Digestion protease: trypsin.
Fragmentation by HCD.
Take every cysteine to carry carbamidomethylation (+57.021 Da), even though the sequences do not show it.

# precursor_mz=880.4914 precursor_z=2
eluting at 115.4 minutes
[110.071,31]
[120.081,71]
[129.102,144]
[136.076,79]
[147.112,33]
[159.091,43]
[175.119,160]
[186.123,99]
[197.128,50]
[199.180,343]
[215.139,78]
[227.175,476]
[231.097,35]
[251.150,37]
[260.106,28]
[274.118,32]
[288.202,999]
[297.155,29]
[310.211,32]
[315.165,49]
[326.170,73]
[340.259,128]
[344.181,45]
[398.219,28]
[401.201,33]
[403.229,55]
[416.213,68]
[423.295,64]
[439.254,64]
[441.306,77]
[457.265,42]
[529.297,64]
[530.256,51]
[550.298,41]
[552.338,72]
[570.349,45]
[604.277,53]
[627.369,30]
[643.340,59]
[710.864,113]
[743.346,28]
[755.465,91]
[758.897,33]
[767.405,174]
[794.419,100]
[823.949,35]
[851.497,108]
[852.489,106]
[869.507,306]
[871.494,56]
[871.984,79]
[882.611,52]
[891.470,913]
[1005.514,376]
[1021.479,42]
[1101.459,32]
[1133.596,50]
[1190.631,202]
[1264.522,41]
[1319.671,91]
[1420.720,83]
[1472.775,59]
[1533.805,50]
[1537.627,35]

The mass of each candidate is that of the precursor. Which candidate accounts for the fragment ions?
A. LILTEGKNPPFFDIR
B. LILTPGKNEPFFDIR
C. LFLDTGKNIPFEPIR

A; LILTEGKNPPFFDIR. A count of matched b and y ions gives 22 for A, 15 for B and 5 for C.

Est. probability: 0.99
Fragment matches: y2 (288.20), y7 (891.47), b2 (227.18), y8 (1005.51), a2 (199.18), b8 (869.51), y10 (1190.63), y13++ (767.41), y1 (175.12), b3 (340.26), y12++ (710.86), b8-H2O (851.50), b8-NH3 (852.49), y6 (794.42), int. GK (186.12), b7 (755.47), y11 (1319.67), y12 (1420.72), prec-NH3++ (871.98), int. LT (215.14), b4 (441.31), int. LTE-H2O (326.17), b5-H2O (552.34), imm F (120.08), int. TEGK (416.21), b4-H2O (423.30), b13 (1472.78), y3 (403.23), int. PPFFD (604.28), y13 (1533.81), int. LT-H2O (197.13), int. EGK (315.17), int. LTE (344.18), b5 (570.35), int. ILTE (457.27), y4 (550.30), int. TE (231.10), y14++ (823.95), int. LTEG (401.20), y13-NH3++ (758.90), b6 (627.37), int. EGK-H2O (297.16)